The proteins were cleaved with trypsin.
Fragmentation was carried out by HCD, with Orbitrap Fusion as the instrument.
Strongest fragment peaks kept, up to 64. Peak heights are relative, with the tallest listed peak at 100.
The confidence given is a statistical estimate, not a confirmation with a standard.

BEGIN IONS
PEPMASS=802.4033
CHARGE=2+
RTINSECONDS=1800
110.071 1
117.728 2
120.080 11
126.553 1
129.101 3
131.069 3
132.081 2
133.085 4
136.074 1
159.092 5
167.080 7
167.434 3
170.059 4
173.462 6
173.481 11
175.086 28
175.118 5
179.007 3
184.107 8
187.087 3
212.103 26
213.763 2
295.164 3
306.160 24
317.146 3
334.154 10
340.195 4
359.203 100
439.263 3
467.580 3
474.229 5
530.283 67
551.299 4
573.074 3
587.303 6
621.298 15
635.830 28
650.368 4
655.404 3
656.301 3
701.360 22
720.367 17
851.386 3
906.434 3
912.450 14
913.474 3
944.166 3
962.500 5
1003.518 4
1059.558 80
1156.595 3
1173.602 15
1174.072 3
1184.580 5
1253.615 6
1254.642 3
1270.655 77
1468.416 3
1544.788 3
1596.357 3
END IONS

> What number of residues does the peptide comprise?
The peptide is 12 residues long.

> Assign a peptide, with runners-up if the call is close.
FWPNPK[GG]VFDPSR
ID confidence: 0.99
Alternative assignments: none

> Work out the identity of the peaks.
y3: 359.203
y8: 1059.558
y10: 1270.655
y8^2+: 530.283
y10^2+: 635.830
internal-PN: 212.103
a2: 306.160
internal-PK[GG]VFD: 701.360
y6: 720.367
y9: 1173.602
y5: 621.298
F immonium: 120.080
b2: 334.154
internal-PN-CO: 184.107
y10-NH3: 1253.615
y9^2+: 587.303
W immonium: 159.092
y1: 175.118
y7: 962.500
y4: 474.229
internal-PK[GG]: 340.195
internal-PK[GG]V: 439.263

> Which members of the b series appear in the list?
b2.

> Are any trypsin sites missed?
Missed cleavages: none.